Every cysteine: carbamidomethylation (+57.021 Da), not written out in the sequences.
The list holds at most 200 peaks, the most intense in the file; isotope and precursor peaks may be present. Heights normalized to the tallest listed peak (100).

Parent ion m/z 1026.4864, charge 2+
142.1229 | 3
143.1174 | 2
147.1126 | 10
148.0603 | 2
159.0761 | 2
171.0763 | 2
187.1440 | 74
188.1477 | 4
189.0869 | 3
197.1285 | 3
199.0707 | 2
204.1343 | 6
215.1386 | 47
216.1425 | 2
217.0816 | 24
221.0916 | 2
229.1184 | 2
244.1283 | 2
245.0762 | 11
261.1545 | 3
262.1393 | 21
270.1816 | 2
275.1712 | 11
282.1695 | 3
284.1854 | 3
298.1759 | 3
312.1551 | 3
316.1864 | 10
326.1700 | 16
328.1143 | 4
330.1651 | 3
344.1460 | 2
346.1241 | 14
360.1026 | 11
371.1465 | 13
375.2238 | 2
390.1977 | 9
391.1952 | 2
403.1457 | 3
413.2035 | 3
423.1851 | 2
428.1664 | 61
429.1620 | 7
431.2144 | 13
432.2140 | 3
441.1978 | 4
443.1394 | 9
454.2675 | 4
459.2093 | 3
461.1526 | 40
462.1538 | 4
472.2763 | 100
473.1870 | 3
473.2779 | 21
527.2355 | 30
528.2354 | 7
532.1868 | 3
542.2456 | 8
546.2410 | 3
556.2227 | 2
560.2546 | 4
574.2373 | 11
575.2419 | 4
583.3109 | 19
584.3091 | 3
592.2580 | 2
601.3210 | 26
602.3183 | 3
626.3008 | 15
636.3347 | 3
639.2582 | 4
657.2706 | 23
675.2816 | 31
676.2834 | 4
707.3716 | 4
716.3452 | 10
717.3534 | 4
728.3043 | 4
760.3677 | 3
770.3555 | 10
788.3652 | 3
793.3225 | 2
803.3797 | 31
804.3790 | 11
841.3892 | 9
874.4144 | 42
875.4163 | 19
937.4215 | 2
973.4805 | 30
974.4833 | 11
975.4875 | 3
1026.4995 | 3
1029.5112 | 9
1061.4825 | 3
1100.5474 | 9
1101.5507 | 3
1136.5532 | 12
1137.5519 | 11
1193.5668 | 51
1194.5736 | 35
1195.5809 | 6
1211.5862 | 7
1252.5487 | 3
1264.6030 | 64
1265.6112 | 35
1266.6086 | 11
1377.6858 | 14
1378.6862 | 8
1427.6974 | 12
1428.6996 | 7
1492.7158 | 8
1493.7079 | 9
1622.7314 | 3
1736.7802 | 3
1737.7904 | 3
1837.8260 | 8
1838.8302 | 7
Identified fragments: 147.1126 = y1 +K | 262.1393 = y2 +D | 375.2238 = y3 +L | 472.2763 = y4 +P | 601.3210 = y5 +E | 716.3452 = y6 +D | 803.3797 = y7 +S | 874.4144 = y8 +A | 973.4805 = y9 +V | 1136.5532 = y10 +Y | 1193.5668 = y11 +G | 1264.6030 = y12 +A | 1377.6858 = y13 +I | 1492.7158 = y14 +D | 1736.7802 = y16 +DE | 1837.8260 = y17 +T | 215.1386 = b2 +TL | 316.1864 = b3 +T | 431.2144 = b4 +D | 560.2546 = b5 +E | 675.2816 = b6 +D | 788.3652 = b7 +I | 244.1283 = y2-H2O | 454.2675 = y4-H2O | 583.3109 = y5-H2O | 197.1285 = b2-H2O | 298.1759 = b3-H2O | 413.2035 = b4-H2O | 542.2456 = b5-H2O | 657.2706 = b6-H2O | 770.3555 = b7-H2O | 841.3892 = b8-H2O | 1061.4825 = b10-H2O | 187.1440 = a2 | 760.3677 = a7 | 159.0761 = int(AS) | 189.0869 = int(TD-CO) | 199.0707 = int(TD-H2O) | 217.0816 = int(TD) | 221.0916 = int(GY) | 229.1184 = int(DI) | 245.0762 = int(DE) | 312.1551 = int(LTD-H2O) | 326.1700 = int(PLD) | 328.1143 = int(TDE-H2O) | 330.1651 = int(LTD) | 346.1241 = int(TDE) | 360.1026 = int(DED) | 391.1952 = int(AGYV) | 403.1457 = int(ASDE) | 429.1620 = int(SDEP) | 459.2093 = int(LTDE) | 461.1526 = int(TDED) | 473.1870 = int(DEDI) | 188.1477 = a2 13C | 216.1425 = b2 13C | 432.2140 = b4 13C | 462.1538 = int(TDED) 13C | 473.2779 = y4 13C | 584.3091 = y5-H2O 13C | 676.2834 = b6 13C | 717.3534 = y6 13C | 804.3790 = y7 13C | 875.4163 = y8 13C | 974.4833 = y9 13C | 975.4875 = y9 13C2 | 1137.5519 = y10 13C | 1194.5736 = y11 13C | 1195.5809 = y11 13C2 | 1265.6112 = y12 13C | 1266.6086 = y12 13C2 | 1378.6862 = y13 13C | 1493.7079 = y14 13C | 1737.7904 = y16 13C | 1838.8302 = y17 13C
Best match: TLTDEDIAGYVASDEPLDK (99%)
Formula: C88H138N20O36; Precursor error: -0.0 ppm; From protein: dTTP/UTP pyrophosphatase (yhdE, P25536); Protein positions: 128-146; Organism: Escherichia coli

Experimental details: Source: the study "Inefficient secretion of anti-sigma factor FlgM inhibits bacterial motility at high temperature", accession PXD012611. Sample organism: Escherichia coli. The sample: run type: fraction series; material: cells; pool: peptides of all growth temperatures (37°C and 42°C); extract: high pH reversed-phase peptide fraction. Enzyme: trypsin. The experiment used Q Exactive as its mass spectrometer.